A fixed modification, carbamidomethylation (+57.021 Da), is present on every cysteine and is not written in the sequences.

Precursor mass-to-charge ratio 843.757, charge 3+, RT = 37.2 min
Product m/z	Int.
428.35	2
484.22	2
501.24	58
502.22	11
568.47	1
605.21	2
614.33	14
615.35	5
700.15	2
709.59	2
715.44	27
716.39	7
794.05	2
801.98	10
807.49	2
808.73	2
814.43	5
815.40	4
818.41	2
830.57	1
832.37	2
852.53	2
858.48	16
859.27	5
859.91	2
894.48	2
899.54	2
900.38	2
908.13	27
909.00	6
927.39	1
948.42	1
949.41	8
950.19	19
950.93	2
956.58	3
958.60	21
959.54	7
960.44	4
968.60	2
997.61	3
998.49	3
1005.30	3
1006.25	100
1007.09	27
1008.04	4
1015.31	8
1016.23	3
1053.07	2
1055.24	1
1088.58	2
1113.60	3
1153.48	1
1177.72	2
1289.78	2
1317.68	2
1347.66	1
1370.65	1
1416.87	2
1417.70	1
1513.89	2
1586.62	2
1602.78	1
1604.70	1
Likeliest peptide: NAQIASDFLQDNVDALVTIPNDR, probability 99%
PTMs: none
Chemical formula: C108H173N31O39
Calculated mass: 2528.2507 Da
Explained intensity: 68%
Backbone bonds with an ion: 7 of 22
Taxon: Eubacterium limosum
Precursor neutral mass: 2528.249 Da
Assignments: 1006.25 b19-H2O 2+, 501.24 y4, 715.44 y6, 908.13 b17 2+, 958.60 b18 2+, 858.48 b16 2+, 614.33 y5, 502.22 y4 M+1, 801.98 b15 2+, 1015.31 b19 2+, 949.41 b18-H2O 2+, 716.39 y6 M+1, 814.43 y7, 615.35 y5 M+1, 1113.60 y10, 1317.68 b12, 1602.78 b15

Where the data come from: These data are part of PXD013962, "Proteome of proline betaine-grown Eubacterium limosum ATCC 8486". The biological source of the sample is Eubacterium limosum. Experimental condition: strain: ATCC 8486; material: cells; medium: defined medium with 50 mM proline betaine; treatment: growth substrate proline betaine. The protein sample was treated with trypsin for digestion. The mass spectrometer was Orbitrap Fusion. Fragment m/z values are accurate only to about 0.5.